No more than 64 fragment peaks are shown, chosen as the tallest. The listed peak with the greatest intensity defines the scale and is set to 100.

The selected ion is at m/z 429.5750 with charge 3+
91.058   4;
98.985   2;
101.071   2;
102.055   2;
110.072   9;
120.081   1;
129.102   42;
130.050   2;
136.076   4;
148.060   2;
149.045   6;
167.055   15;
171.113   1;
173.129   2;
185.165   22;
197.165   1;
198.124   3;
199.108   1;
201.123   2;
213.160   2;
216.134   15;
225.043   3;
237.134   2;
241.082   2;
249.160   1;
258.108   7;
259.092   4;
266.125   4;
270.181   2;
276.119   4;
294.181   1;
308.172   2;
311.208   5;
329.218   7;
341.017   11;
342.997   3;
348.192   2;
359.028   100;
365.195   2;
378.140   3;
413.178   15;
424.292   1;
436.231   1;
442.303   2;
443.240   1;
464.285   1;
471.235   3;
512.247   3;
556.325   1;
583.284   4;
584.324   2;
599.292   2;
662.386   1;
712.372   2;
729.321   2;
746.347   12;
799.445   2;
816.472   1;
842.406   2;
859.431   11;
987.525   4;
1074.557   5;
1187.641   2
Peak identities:
- 148.060: y1 +E
- 276.119: y2 +Q
- 413.178: y3 +H
- 512.247: y4 +V
- 583.284: y5 +A
- 746.347: y6 +Y
- 859.431: y7 +L
- 987.525: y8 +K
- 1074.557: y9 +S
- 1187.641: y10 +I
- 213.160: b2 +VI
- 130.050: y1-H2O
- 258.108: y2-H2O
- 259.092: y2-NH3
- 729.321: y6-NH3
- 842.406: y7-NH3
- 185.165: a2
- 308.172: internal-AVH
- 311.208: internal-ISK-H2O
- 329.218: internal-ISK
- 348.192: internal-LYA
- 365.195: internal-VHQ
- 436.231: internal-AVHQ
- 442.303: internal-ISKL
- 471.235: internal-YAVH
- 101.071: immonium Q
- 102.055: immonium E
- 110.072: immonium H
- 136.076: immonium Y
Ranked matches:
- VISKLYAVHQE [99%]
Mods: none
Formula: C59H95N15O17
Precursor mass error: +0.1 ppm
Bonds covered: 10 of 10
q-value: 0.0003
From protein: T-complex protein 1 subunit theta (CCT8, P50990)
Organism: Homo sapiens
Neutral mass: 1285.703 Da
Residues the ladder does not order: none

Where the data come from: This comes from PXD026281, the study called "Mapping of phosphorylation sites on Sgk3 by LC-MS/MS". Derived from Homo sapiens. The sample: strain: HEK 293T cells (expression host); material: purified recombinant Sgk3 protein; extract: GluC digest. The digestion used Glu-C. Mass spectrometer used: Q Exactive. Charge deconvolution was applied to those fragments whose charge was readable.